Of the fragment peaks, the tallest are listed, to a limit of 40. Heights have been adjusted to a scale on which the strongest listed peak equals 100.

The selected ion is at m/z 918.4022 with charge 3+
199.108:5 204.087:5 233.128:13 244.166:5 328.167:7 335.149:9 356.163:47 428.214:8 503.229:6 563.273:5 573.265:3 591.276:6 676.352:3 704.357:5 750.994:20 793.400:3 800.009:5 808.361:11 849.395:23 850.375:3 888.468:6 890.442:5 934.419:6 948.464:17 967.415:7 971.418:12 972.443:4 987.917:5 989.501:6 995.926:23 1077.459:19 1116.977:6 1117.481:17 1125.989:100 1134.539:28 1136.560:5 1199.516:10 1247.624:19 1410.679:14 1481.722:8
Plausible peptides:
1. C(+39.99)VLFPYGGC(+57.02)QGNGNKFYSEKEC(+57.02)R (toss-up, 40%)
Matched peaks:
1125.989 y19++
356.163 b3
995.926 y17++
1077.459 y18++
1117.481 y19-NH3++
971.418 y7
808.361 y6
1199.516 y20++
335.149 y2
967.415 y16++
328.167 a3
1116.977 y19-H2O++
503.229 b4
800.009 y20+++
850.375 y14-NH3++

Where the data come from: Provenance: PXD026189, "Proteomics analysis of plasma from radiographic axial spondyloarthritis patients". The biological material was derived from Homo sapiens. Sample conditions: material: depleted plasma; treatment: adalimumab; clinical group: axial spondyloarthritis, responder. For digestion, trypsin was used. The mass spectrometer used for acquisition was Q Exactive HF.